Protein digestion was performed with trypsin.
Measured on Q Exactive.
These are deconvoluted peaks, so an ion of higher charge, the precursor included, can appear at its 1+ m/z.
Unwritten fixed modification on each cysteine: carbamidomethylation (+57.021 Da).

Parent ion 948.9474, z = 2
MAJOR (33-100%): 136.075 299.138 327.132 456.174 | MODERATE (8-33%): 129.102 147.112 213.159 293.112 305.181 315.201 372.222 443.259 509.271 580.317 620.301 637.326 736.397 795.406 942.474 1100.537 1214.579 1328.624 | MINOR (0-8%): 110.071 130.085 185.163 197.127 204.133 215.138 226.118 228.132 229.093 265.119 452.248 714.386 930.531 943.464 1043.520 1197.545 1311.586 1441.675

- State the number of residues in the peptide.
  Its length is 17 residues.

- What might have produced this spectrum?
  YYEINNGTFSQHAGPAK [almost certain, 99%]

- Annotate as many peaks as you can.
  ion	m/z
a2	299.138
imm. Y	136.075
b2	327.132
b3	456.174
y4	372.222
y5	443.259
y11	1100.537
int(YE)	293.112
y6	580.317
y13	1328.624
y8	795.406
y12	1214.579
y3	315.201
y1	147.112
y1-H2O	129.102
y9	942.474
int(IN)	228.132
int(YE-CO)	265.119
imm. H	110.071
y1-NH3	130.085
y10	1043.520
int(NN)	229.093
int(AGP)	226.118

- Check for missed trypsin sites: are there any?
  No.

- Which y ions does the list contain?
  y1, y3, y4, y5, y6, y8, y9, y10, y11, y12 and y13.

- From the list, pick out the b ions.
  b2 and b3.